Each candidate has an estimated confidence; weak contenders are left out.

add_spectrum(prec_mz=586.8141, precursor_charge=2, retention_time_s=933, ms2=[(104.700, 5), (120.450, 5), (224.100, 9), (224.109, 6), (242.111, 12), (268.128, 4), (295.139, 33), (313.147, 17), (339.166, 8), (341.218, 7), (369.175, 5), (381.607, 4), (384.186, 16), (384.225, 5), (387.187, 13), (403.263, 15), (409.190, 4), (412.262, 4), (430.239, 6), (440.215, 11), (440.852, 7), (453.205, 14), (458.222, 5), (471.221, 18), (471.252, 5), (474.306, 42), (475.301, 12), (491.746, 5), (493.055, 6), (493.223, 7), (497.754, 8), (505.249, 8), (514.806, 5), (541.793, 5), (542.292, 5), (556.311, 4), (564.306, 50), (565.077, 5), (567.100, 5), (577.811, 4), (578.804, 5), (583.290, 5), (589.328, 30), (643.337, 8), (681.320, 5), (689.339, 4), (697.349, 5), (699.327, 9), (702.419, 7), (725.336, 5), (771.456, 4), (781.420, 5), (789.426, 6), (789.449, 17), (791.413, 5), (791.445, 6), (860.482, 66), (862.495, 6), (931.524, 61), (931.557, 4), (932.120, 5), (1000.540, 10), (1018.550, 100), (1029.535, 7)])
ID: unassigned
Measured neutral mass: 1171.614 Da

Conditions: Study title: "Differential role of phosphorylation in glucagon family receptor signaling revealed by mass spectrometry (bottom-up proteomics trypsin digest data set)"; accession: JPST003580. Taxonomy: Homo sapiens. Conditions of this sample: strain: FreeStyle 293-F; material: cells; treatment: GIP (1-42); dose: 1 µM; time: 10 min. Digestion was done with trypsin.